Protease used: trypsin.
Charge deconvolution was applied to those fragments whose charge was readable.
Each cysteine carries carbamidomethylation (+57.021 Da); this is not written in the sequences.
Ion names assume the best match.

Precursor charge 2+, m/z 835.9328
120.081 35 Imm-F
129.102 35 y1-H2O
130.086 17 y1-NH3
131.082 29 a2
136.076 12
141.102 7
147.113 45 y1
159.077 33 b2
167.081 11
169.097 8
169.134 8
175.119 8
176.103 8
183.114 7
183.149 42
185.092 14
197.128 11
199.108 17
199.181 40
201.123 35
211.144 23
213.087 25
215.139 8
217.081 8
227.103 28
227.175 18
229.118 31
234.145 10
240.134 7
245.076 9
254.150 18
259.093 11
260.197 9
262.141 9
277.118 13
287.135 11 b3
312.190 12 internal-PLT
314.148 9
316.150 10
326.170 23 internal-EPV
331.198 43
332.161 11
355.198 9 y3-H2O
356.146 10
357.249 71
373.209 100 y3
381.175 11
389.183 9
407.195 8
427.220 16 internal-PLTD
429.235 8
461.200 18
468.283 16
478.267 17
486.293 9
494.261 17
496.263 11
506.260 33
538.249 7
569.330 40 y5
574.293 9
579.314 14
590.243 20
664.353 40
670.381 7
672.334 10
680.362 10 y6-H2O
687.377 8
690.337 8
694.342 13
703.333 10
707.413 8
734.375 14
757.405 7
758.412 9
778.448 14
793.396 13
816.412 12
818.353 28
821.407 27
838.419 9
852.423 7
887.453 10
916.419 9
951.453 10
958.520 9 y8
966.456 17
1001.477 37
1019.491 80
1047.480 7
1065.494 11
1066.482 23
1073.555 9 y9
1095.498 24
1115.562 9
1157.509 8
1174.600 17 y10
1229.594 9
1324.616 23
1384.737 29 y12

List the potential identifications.
- SAQPLTDFLEPVPEK [secure]